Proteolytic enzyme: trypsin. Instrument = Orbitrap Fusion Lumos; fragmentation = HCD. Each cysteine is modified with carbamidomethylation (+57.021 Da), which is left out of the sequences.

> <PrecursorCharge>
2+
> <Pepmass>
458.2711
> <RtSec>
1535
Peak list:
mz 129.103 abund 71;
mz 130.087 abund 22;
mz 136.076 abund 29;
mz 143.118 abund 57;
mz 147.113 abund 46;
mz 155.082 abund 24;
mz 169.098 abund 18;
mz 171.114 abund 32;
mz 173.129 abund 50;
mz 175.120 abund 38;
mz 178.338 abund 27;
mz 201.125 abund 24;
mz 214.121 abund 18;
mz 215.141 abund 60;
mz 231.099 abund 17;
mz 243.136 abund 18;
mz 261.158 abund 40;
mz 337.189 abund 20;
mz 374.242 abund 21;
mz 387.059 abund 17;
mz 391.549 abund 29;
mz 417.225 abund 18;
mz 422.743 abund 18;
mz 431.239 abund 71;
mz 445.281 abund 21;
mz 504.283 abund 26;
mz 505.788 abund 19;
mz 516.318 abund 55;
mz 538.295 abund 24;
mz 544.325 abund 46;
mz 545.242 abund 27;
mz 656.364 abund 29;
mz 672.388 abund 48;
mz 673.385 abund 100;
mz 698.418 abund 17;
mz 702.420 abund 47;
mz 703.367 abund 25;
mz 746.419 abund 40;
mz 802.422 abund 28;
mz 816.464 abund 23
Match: VNSVAAINK
Confidence: 0.99
Calculated mass: 914.5185 Da | Share of listed intensity explained: 27% | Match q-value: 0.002 | Neutral mass: 914.528 Da | Stretches of unproven order: S3-V4
Identified fragments: 147.113 = y1, 261.158 = y2, 374.242 = y3, 445.281 = y4, 516.318 = y5, 702.420 = y7, 816.464 = y8, 214.121 = b2, 129.103 = y1-H2O, 130.087 = y1-NH3